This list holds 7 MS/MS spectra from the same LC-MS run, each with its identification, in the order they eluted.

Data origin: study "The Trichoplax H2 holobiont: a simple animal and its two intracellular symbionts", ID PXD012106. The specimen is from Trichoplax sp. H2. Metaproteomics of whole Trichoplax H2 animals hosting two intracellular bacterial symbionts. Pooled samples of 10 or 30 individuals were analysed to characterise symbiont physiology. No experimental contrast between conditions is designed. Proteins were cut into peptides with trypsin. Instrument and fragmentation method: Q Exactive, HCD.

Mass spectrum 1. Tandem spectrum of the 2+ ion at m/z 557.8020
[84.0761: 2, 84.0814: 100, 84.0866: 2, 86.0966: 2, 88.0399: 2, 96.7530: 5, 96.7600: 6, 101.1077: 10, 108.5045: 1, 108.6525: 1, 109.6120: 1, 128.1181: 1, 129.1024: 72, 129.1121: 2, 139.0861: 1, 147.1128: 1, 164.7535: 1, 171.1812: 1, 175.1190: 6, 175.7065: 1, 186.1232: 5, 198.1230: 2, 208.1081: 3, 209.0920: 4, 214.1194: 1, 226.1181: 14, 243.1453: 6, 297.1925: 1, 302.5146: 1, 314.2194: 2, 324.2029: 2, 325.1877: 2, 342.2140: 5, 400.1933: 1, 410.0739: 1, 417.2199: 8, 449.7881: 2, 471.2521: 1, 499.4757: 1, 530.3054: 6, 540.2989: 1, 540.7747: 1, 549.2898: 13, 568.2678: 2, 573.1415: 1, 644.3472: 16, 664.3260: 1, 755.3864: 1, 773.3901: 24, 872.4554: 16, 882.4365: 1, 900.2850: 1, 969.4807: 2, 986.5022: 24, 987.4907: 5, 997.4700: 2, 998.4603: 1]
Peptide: KNVENINQR
How sure: 99%
Mods: none
Formula: C45H79N17O16
Intensity explained: 68%
Assigned peaks:
[84.0761: 2 n/a, 84.0814: 100 imm K-17, 84.0866: 2 n/a, 86.0966: 2 imm L/I, 88.0399: 2 n/a, 96.7530: 5 n/a, 96.7600: 6 n/a, 101.1077: 10 a1, 108.5045: 1 n/a, 108.6525: 1 n/a, 109.6120: 1 n/a, 128.1181: 1 n/a, 129.1024: 72 n/a, 129.1121: 2 imm R, 139.0861: 1 n/a, 147.1128: 1 n/a, 164.7535: 1 n/a, 171.1812: 1 n/a, 175.1190: 6 y1, 175.7065: 1 n/a, 186.1232: 5 internal NV-28, 198.1230: 2 n/a, 208.1081: 3 n/a, 209.0920: 4 n/a, 214.1194: 1 internal NV, 226.1181: 14 b2-17, 243.1453: 6 b2, 297.1925: 1 n/a, 302.5146: 1 n/a, 314.2194: 2 a3, 324.2029: 2 b3-18, 325.1877: 2 b3-17, 342.2140: 5 b3, 400.1933: 1 y3-17, 410.0739: 1 n/a, 417.2199: 8 y3, 449.7881: 2 n/a, 471.2521: 1 b4, 499.4757: 1 n/a, 530.3054: 6 y4, 540.2989: 1 n/a, 540.7747: 1 n/a, 549.2898: 13 parent-17^2, 568.2678: 2 b5-17, 573.1415: 1 n/a, 644.3472: 16 y5, 664.3260: 1 n/a, 755.3864: 1 y6-18, 773.3901: 24 y6, 872.4554: 16 y7, 882.4365: 1 n/a, 900.2850: 1 n/a, 969.4807: 2 y8-17, 986.5022: 24 y8, 987.4907: 5 n/a, 997.4700: 2 n/a, 998.4603: 1 n/a]

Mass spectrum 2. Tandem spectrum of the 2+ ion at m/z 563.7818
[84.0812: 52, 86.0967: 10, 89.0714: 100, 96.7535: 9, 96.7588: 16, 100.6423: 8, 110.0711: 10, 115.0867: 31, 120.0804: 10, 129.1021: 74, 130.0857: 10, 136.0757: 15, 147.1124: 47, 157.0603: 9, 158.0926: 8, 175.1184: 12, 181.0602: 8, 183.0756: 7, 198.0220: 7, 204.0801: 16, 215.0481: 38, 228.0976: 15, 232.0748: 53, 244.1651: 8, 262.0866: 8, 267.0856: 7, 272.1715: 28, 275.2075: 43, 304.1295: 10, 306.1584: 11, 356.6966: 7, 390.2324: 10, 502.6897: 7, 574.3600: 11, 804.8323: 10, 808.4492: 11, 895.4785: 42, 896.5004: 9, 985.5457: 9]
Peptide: AC[Carbamidomethyl]SSFLADKK
How sure: 99%
Mods: carbamidomethylation on C2
Formula: C48H79N13O16S
Intensity explained: 49%
Assigned peaks:
[84.0812: 52 imm K-17, 86.0967: 10 imm L/I, 89.0714: 100 n/a, 96.7535: 9 n/a, 96.7588: 16 n/a, 100.6423: 8 n/a, 110.0711: 10 n/a, 115.0867: 31 n/a, 120.0804: 10 imm F, 129.1021: 74 y1-18, 130.0857: 10 y1-17, 136.0757: 15 n/a, 147.1124: 47 y1, 157.0603: 9 n/a, 158.0926: 8 n/a, 175.1184: 12 n/a, 181.0602: 8 n/a, 183.0756: 7 n/a, 198.0220: 7 n/a, 204.0801: 16 a2, 215.0481: 38 n/a, 228.0976: 15 n/a, 232.0748: 53 b2, 244.1651: 8 n/a, 262.0866: 8 n/a, 267.0856: 7 n/a, 272.1715: 28 n/a, 275.2075: 43 y2, 304.1295: 10 n/a, 306.1584: 11 n/a, 356.6966: 7 n/a, 390.2324: 10 y3, 502.6897: 7 n/a, 574.3600: 11 y5, 804.8323: 10 n/a, 808.4492: 11 y7, 895.4785: 42 y8, 896.5004: 9 n/a, 985.5457: 9 n/a]

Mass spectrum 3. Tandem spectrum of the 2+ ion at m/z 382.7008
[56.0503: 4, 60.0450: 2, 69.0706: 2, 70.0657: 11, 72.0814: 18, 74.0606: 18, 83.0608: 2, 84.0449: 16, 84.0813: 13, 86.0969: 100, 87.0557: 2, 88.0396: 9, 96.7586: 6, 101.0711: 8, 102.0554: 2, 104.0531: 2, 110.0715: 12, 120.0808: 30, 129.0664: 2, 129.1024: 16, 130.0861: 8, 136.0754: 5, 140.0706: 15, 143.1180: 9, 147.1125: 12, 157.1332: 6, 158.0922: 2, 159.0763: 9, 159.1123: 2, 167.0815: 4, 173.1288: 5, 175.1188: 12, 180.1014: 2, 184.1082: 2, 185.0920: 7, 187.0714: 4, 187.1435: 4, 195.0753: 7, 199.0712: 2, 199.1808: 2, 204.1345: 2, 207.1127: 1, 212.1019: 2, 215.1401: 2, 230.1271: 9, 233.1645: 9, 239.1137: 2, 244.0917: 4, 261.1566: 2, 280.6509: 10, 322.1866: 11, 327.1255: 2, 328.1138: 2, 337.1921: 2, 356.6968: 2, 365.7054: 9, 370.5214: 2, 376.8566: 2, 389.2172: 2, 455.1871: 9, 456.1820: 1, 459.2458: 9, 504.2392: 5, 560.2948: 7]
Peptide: FLDGAGGK
How sure: 98%
Mods: none
Formula: C34H53N9O11
Intensity explained: 42%
Assigned peaks:
[56.0503: 4 n/a, 60.0450: 2 n/a, 69.0706: 2 n/a, 70.0657: 11 n/a, 72.0814: 18 n/a, 74.0606: 18 n/a, 83.0608: 2 n/a, 84.0449: 16 n/a, 84.0813: 13 imm K-17, 86.0969: 100 imm L/I, 87.0557: 2 n/a, 88.0396: 9 imm D, 96.7586: 6 n/a, 101.0711: 8 n/a, 102.0554: 2 n/a, 104.0531: 2 n/a, 110.0715: 12 n/a, 120.0808: 30 imm F, 129.0664: 2 n/a, 129.1024: 16 y1-18, 130.0861: 8 y1-17, 136.0754: 5 n/a, 140.0706: 15 n/a, 143.1180: 9 n/a, 147.1125: 12 y1, 157.1332: 6 n/a, 158.0922: 2 n/a, 159.0763: 9 n/a, 159.1123: 2 n/a, 167.0815: 4 n/a, 173.1288: 5 n/a, 175.1188: 12 n/a, 180.1014: 2 n/a, 184.1082: 2 n/a, 185.0920: 7 n/a, 187.0714: 4 n/a, 187.1435: 4 n/a, 195.0753: 7 n/a, 199.0712: 2 n/a, 199.1808: 2 n/a, 204.1345: 2 y2, 207.1127: 1 n/a, 212.1019: 2 n/a, 215.1401: 2 n/a, 230.1271: 9 n/a, 233.1645: 9 a2, 239.1137: 2 n/a, 244.0917: 4 internal DGA, 261.1566: 2 b2, 280.6509: 10 n/a, 322.1866: 11 n/a, 327.1255: 2 n/a, 328.1138: 2 n/a, 337.1921: 2 n/a, 356.6968: 2 n/a, 365.7054: 9 n/a, 370.5214: 2 n/a, 376.8566: 2 n/a, 389.2172: 2 y5, 455.1871: 9 n/a, 456.1820: 1 n/a, 459.2458: 9 n/a, 504.2392: 5 b5, 560.2948: 7 n/a]

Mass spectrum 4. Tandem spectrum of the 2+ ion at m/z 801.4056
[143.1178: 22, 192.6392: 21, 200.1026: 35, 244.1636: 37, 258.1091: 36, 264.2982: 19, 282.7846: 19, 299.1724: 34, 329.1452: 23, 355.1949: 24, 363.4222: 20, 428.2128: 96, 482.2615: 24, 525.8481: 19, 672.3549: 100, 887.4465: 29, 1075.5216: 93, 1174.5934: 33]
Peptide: VAQEVSTSQPTTEPK
How sure: 90%
Mods: none
Formula: C67H112N18O27
Intensity explained: 82%
Assigned peaks:
[143.1178: 22 a2, 192.6392: 21 n/a, 200.1026: 35 internal AQ, 244.1636: 37 y2, 258.1091: 36 internal QE, 264.2982: 19 n/a, 282.7846: 19 n/a, 299.1724: 34 b3, 329.1452: 23 internal AQE, 355.1949: 24 y3-18, 363.4222: 20 n/a, 428.2128: 96 b4, 482.2615: 24 n/a, 525.8481: 19 n/a, 672.3549: 100 y6, 887.4465: 29 y8, 1075.5216: 93 y10, 1174.5934: 33 y11]

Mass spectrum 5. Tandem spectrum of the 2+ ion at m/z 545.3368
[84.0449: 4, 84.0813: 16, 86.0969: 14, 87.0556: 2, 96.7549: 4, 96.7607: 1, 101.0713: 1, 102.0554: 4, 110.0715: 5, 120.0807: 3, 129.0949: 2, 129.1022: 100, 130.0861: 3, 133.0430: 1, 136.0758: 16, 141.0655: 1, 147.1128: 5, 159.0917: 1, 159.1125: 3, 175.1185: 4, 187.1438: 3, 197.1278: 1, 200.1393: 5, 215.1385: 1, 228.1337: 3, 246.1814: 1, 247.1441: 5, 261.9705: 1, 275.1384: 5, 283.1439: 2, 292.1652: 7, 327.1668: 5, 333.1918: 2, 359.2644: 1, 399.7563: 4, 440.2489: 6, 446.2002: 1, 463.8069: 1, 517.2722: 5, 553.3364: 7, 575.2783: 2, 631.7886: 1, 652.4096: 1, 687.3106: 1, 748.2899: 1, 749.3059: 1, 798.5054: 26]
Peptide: YKPTQIIVK
How sure: 98%
Mods: none
Formula: C52H88N12O13
Intensity explained: 77%
Assigned peaks:
[84.0449: 4 imm Q-17, 84.0813: 16 imm K-17, 86.0969: 14 imm L/I, 87.0556: 2 n/a, 96.7549: 4 n/a, 96.7607: 1 n/a, 101.0713: 1 imm Q, 102.0554: 4 n/a, 110.0715: 5 n/a, 120.0807: 3 n/a, 129.0949: 2 n/a, 129.1022: 100 y1-18, 130.0861: 3 y1-17, 133.0430: 1 n/a, 136.0758: 16 imm Y, 141.0655: 1 n/a, 147.1128: 5 y1, 159.0917: 1 n/a, 159.1125: 3 n/a, 175.1185: 4 n/a, 187.1438: 3 n/a, 197.1278: 1 n/a, 200.1393: 5 n/a, 215.1385: 1 n/a, 228.1337: 3 n/a, 246.1814: 1 y2, 247.1441: 5 n/a, 261.9705: 1 n/a, 275.1384: 5 b2-17, 283.1439: 2 n/a, 292.1652: 7 b2, 327.1668: 5 internal PTQ, 333.1918: 2 n/a, 359.2644: 1 y3, 399.7563: 4 y7^2, 440.2489: 6 internal PTQI, 446.2002: 1 n/a, 463.8069: 1 y8^2, 517.2722: 5 n/a, 553.3364: 7 internal PTQII, 575.2783: 2 n/a, 631.7886: 1 n/a, 652.4096: 1 n/a, 687.3106: 1 n/a, 748.2899: 1 n/a, 749.3059: 1 n/a, 798.5054: 26 y7]

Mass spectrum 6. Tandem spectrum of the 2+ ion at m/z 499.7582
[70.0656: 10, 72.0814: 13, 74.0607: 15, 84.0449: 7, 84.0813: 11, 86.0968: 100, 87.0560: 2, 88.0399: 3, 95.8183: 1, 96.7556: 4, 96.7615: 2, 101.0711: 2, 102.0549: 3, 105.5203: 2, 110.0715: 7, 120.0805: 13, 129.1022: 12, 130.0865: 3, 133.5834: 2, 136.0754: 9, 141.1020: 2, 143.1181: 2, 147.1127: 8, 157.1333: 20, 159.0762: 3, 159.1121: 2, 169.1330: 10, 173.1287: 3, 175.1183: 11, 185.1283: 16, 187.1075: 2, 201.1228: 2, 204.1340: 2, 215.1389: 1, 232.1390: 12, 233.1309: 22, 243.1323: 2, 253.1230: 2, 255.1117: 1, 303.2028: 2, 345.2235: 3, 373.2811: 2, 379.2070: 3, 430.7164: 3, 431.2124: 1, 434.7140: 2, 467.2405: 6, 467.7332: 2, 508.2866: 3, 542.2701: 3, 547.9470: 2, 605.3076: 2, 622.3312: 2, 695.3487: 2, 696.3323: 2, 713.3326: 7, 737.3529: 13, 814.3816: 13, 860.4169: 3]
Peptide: IATGNYFGR
How sure: 99%
Mods: none
Formula: C45H67N13O13
Intensity explained: 54%
Assigned peaks:
[70.0656: 10 n/a, 72.0814: 13 n/a, 74.0607: 15 imm T, 84.0449: 7 n/a, 84.0813: 11 n/a, 86.0968: 100 imm L/I, 87.0560: 2 imm N, 88.0399: 3 n/a, 95.8183: 1 n/a, 96.7556: 4 n/a, 96.7615: 2 n/a, 101.0711: 2 n/a, 102.0549: 3 n/a, 105.5203: 2 n/a, 110.0715: 7 n/a, 120.0805: 13 imm F, 129.1022: 12 n/a, 130.0865: 3 n/a, 133.5834: 2 n/a, 136.0754: 9 imm Y, 141.1020: 2 n/a, 143.1181: 2 n/a, 147.1127: 8 n/a, 157.1333: 20 a2, 159.0762: 3 internal TG, 159.1121: 2 n/a, 169.1330: 10 n/a, 173.1287: 3 n/a, 175.1183: 11 y1, 185.1283: 16 b2, 187.1075: 2 n/a, 201.1228: 2 n/a, 204.1340: 2 n/a, 215.1389: 1 n/a, 232.1390: 12 y2, 233.1309: 22 n/a, 243.1323: 2 n/a, 253.1230: 2 n/a, 255.1117: 1 n/a, 303.2028: 2 n/a, 345.2235: 3 n/a, 373.2811: 2 n/a, 379.2070: 3 y3, 430.7164: 3 n/a, 431.2124: 1 n/a, 434.7140: 2 n/a, 467.2405: 6 n/a, 467.7332: 2 n/a, 508.2866: 3 n/a, 542.2701: 3 y4, 547.9470: 2 n/a, 605.3076: 2 n/a, 622.3312: 2 n/a, 695.3487: 2 n/a, 696.3323: 2 n/a, 713.3326: 7 y6, 737.3529: 13 n/a, 814.3816: 13 y7, 860.4169: 3 n/a]

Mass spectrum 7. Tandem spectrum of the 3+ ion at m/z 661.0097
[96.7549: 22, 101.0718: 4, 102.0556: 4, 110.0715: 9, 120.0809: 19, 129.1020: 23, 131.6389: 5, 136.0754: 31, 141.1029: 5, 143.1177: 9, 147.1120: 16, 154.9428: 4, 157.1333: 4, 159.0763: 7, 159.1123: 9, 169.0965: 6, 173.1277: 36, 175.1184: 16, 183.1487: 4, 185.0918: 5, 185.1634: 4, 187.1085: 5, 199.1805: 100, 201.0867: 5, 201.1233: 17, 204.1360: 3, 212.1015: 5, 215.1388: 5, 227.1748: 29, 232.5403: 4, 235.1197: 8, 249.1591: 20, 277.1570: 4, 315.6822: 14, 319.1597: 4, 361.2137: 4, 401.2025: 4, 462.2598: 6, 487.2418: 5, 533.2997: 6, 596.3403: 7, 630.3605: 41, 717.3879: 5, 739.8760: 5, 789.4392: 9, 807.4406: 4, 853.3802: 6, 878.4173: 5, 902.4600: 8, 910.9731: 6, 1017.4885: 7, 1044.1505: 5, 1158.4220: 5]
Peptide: IIFEPHNIDNASPATVSR
How sure: 99%
Mods: none
Formula: C87H137N25O28
Intensity explained: 62%
Assigned peaks:
[96.7549: 22 n/a, 101.0718: 4 n/a, 102.0556: 4 imm E, 110.0715: 9 imm H, 120.0809: 19 imm F, 129.1020: 23 n/a, 131.6389: 5 n/a, 136.0754: 31 n/a, 141.1029: 5 internal PA-28, 143.1177: 9 n/a, 147.1120: 16 n/a, 154.9428: 4 n/a, 157.1333: 4 n/a, 159.0763: 7 internal AS, 159.1123: 9 internal VS-28, 169.0965: 6 internal PA, 173.1277: 36 internal TV-28, 175.1184: 16 y1, 183.1487: 4 n/a, 185.0918: 5 internal SP, 185.1634: 4 n/a, 187.1085: 5 internal VS, 199.1805: 100 a2, 201.0867: 5 n/a, 201.1233: 17 internal TV, 204.1360: 3 n/a, 212.1015: 5 n/a, 215.1388: 5 n/a, 227.1748: 29 b2, 232.5403: 4 n/a, 235.1197: 8 internal PH, 249.1591: 20 n/a, 277.1570: 4 n/a, 315.6822: 14 y6^2, 319.1597: 4 n/a, 361.2137: 4 y3, 401.2025: 4 n/a, 462.2598: 6 y4, 487.2418: 5 n/a, 533.2997: 6 y5, 596.3403: 7 n/a, 630.3605: 41 y6, 717.3879: 5 y7, 739.8760: 5 y14^2, 789.4392: 9 n/a, 807.4406: 4 n/a, 853.3802: 6 n/a, 878.4173: 5 n/a, 902.4600: 8 y9, 910.9731: 6 n/a, 1017.4885: 7 y10, 1044.1505: 5 n/a, 1158.4220: 5 n/a]